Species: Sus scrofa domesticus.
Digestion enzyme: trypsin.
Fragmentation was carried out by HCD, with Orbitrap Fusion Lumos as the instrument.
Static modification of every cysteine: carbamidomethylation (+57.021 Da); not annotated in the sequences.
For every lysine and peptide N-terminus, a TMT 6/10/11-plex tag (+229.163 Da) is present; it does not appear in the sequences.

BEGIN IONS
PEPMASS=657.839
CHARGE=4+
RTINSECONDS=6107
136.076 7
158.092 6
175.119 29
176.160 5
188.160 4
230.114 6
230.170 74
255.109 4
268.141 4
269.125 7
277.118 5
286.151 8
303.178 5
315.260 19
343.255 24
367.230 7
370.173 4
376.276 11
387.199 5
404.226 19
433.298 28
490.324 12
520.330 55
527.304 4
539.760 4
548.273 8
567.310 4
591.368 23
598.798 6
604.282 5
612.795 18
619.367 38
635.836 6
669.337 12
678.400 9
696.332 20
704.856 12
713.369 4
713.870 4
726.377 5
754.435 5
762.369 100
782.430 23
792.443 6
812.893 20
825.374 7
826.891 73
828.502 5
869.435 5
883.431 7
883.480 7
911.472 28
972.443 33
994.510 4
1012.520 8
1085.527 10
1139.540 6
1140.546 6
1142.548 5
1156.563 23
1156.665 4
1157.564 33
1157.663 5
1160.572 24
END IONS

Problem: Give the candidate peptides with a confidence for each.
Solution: HAEQERDELADEIANSASGK
Reliability: very strong

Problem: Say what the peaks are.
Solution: cleaved tag (230.17), int ER-H2O (268.14), int ER (286.15), b1 (367.23), y1 (376.28), y2 (433.30), y3 (520.33), b7-NH3 2+ (539.76), b7 2+ (548.27), b3 (567.31), y4 (591.37), b8-NH3 2+ (604.28), b8 2+ (612.80), b9 2+ (669.34), y5 (678.40), b10 2+ (704.86), b11 2+ (762.37), y6 (792.44), b12 2+ (826.89), b13 2+ (883.43)
Apparently also in the isolation window: IFEYETQR (2+), giving y1 (175.12), y2 (303.18), y3 (404.23), b2 (490.32), b3 (619.37), y5 (696.33), b4 (782.43), y6 (825.37), b5 (911.47), y7 (972.44), b6 (1012.52)